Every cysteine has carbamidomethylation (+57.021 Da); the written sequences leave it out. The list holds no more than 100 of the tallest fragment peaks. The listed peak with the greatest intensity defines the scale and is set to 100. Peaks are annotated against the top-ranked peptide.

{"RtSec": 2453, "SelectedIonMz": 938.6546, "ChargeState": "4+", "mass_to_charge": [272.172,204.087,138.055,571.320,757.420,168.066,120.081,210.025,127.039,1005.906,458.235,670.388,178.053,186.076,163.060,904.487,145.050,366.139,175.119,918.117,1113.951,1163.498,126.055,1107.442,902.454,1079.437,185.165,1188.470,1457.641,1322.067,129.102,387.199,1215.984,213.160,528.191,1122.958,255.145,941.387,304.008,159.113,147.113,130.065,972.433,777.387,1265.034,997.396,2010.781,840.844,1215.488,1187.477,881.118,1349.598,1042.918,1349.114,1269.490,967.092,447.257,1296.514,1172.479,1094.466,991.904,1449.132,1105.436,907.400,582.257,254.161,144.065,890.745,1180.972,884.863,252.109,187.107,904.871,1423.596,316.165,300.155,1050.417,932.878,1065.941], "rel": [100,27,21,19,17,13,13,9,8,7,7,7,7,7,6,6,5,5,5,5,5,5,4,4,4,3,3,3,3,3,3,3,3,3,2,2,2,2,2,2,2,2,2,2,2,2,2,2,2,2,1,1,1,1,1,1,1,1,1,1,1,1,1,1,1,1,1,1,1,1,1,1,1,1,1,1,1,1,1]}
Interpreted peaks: nothing assigned
Top hit: no reliable match
Measured neutral mass: 3750.589 Da

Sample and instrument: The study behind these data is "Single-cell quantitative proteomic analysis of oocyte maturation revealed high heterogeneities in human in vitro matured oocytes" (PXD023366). The sample material stems from Homo sapiens. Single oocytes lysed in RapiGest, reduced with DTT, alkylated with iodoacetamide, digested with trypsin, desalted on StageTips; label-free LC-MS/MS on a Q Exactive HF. Experimental condition: material: oocyte (single cell); time: metaphase II; treatment: in vivo maturation. Digest: trypsin. The spectra come from Q Exactive HF, and fragmentation was by HCD.